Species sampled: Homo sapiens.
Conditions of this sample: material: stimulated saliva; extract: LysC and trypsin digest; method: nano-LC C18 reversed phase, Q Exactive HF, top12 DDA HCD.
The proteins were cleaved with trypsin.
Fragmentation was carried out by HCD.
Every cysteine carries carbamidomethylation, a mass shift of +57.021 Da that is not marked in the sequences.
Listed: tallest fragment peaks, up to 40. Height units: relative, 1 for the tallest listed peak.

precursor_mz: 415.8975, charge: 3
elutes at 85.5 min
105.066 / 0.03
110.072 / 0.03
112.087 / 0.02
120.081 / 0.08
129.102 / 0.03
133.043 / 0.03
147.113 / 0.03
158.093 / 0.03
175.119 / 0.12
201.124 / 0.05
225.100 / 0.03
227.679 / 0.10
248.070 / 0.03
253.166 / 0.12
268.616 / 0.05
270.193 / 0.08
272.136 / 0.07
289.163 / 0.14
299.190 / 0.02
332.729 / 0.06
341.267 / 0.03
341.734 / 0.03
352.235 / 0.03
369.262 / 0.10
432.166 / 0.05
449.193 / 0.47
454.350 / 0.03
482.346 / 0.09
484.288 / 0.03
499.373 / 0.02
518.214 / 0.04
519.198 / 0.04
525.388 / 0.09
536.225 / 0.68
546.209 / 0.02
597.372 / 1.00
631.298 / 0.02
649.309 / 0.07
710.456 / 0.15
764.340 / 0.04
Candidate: LRVLDLSCNR
Reliability: almost certain
Theoretical neutral mass: 1244.6659 Da | Bonds covered: 8 of 9 | Taxon: Homo sapiens | Measured neutral mass: 1244.671 Da
What each peak is: Imm-R-NH3 at 112.087, Imm-C(cam) at 133.043, y1-NH3 at 158.093, y1 at 175.119, internal LS at 201.124, y3++ at 225.100, internal SC at 248.070, b2-NH3 at 253.166, y4++ at 268.616, b2 at 270.193, y2-NH3 at 272.136, y2 at 289.163, b5++ at 299.190, a3 at 341.267, b3-NH3 at 352.235, b3 at 369.262, y3-NH3 at 432.166, y3 at 449.193, a4 at 454.350, b4 at 482.346, internal RVLD at 484.288, y4-H2O at 518.214, y4-NH3 at 519.198, y4 at 536.225, b5 at 597.372, y5-H2O at 631.298, y5 at 649.309, b6 at 710.456, y6 at 764.340